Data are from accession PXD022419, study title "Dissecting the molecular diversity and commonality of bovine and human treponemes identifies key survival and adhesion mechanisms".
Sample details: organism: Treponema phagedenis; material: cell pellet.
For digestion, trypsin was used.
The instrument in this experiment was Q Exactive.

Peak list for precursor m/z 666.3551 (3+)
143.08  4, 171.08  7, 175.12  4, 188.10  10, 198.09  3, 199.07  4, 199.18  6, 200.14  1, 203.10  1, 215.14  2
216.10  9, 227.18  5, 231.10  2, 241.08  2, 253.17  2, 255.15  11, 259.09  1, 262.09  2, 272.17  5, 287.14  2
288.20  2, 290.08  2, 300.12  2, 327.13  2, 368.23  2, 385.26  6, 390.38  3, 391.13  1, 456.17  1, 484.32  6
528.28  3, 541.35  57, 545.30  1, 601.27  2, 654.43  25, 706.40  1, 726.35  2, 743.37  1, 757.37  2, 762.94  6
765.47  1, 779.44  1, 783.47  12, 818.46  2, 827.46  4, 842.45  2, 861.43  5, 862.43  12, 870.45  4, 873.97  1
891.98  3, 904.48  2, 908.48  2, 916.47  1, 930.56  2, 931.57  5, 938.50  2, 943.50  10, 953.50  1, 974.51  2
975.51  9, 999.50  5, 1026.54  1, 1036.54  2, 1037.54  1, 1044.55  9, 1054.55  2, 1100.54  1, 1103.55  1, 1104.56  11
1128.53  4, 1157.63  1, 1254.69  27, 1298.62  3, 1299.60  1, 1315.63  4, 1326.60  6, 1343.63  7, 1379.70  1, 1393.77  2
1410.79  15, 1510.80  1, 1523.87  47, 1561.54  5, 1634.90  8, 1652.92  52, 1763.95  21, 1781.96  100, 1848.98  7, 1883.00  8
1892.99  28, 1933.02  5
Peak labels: {"175.12": "y1 +R", "272.17": "y2 +P", "385.26": "y3 +L", "484.32": "y4 +V", "541.35": "y5 +G", "654.43": "y6 +I", "783.47": "y7 +E", "943.50": "y8 +C[+57.0215]", "1044.55": "y9 +T", "1157.63": "y10 +I", "1254.69": "y11 +P", "1410.79": "y12 +R", "1523.87": "y13 +I", "1652.92": "y14 +E", "1781.96": "y15 +E", "1883.00": "y16 +T", "216.10": "b2 +NT", "743.37": "b6", "953.50": "b8 +PI", "1054.55": "b9 +T", "1343.63": "b11 +C[+57.0215]E", "757.37": "b13(2+) +IG", "255.15": "y2-NH3", "368.23": "y3-NH3", "765.47": "y7-H2O", "1026.54": "y9-H2O", "1393.77": "y12-NH3", "1634.90": "y14-H2O", "818.46": "y14-NH3(2+)", "1763.95": "y15-H2O", "198.09": "b2-H2O", "199.07": "b2-NH3", "327.13": "b3-H2O", "456.17": "b4-H2O", "726.35": "b6-NH3", "1036.54": "b9-H2O", "1037.54": "b9-NH3", "1326.60": "b11-NH3", "188.10": "a2", "1315.63": "a11", "203.10": "int TE-CO", "215.14": "int IT", "231.10": "int TE", "241.08": "int EE-H2O", "259.09": "int EE", "262.09": "int TC[+57.0215]", "290.08": "int C[+57.0215]E", "391.13": "int TC[+57.0215]E", "528.28": "int EEIR", "601.27": "int PITC[+57.0215]E"}
Peptide call: NTEEIRPITC[+57.0215]EIGVLPR
ID confidence: 0.99
Modified residues: carbamidomethylation on C10
Theoretical neutral mass: 1996.0412 Da
Bonds covered: 16 of 16
Precursor neutral mass: 1996.043 Da